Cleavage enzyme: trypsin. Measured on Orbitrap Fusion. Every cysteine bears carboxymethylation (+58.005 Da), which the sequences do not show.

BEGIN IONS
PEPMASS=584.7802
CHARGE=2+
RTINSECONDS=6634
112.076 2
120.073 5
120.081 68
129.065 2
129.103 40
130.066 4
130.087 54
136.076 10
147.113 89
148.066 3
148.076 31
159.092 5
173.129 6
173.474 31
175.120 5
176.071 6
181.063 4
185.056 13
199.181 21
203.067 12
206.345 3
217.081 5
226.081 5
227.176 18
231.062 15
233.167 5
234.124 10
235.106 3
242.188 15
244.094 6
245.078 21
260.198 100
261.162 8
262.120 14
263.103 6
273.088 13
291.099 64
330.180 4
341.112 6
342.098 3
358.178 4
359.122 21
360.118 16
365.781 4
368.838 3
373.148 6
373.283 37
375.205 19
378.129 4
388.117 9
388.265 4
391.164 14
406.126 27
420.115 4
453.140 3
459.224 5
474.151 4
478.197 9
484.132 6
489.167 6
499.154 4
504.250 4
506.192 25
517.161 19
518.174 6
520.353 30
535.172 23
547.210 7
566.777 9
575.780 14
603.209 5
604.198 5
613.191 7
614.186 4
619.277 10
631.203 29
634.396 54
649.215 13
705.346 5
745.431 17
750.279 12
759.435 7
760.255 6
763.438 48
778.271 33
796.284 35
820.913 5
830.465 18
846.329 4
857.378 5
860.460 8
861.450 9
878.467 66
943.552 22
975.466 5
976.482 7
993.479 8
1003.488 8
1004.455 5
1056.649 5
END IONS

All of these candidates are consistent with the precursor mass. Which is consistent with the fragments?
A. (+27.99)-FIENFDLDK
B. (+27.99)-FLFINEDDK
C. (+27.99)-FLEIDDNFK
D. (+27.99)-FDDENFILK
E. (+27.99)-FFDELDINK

Best fit: D

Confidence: high
Assignments:
* 120.081 = imm(F)
* 129.103 = y1-H2O
* 130.087 = y1-NH3
* 147.113 = y1
* 148.076 = a1
* 176.071 = b1
* 199.181 = int IL-CO
* 203.067 = int DD-CO
* 217.081 = int DE-CO
* 226.081 = int EN-H2O
* 227.176 = int IL
* 231.062 = int DD
* 233.167 = int FI-CO
* 234.124 = int NF-CO
* 242.188 = y2-H2O
* 244.094 = int EN
* 245.078 = int DE
* 260.198 = y2
* 261.162 = int FI
* 262.120 = int NF
* 263.103 = a2
* 273.088 = b2-H2O
* 291.099 = b2
* 341.112 = int DEN-H2O
* 359.122 = int DEN
* 373.283 = y3
* 375.205 = int NFI
* 378.129 = a3
* 388.117 = b3-H2O
* 391.164 = int ENF
* 406.126 = b3
* 474.151 = int DDEN
* 504.250 = int ENFI
* 506.192 = int DENF
* 517.161 = b4-H2O
* 520.353 = y4
* 535.172 = b4
* 575.780 = precursor-H2O(2+)
* 631.203 = b5-H2O
* 634.396 = y5
* 649.215 = b5
* 745.431 = y6-H2O
* 763.438 = y6
* 778.271 = b6-H2O
* 796.284 = b6
* 860.460 = y7-H2O
* 878.467 = y7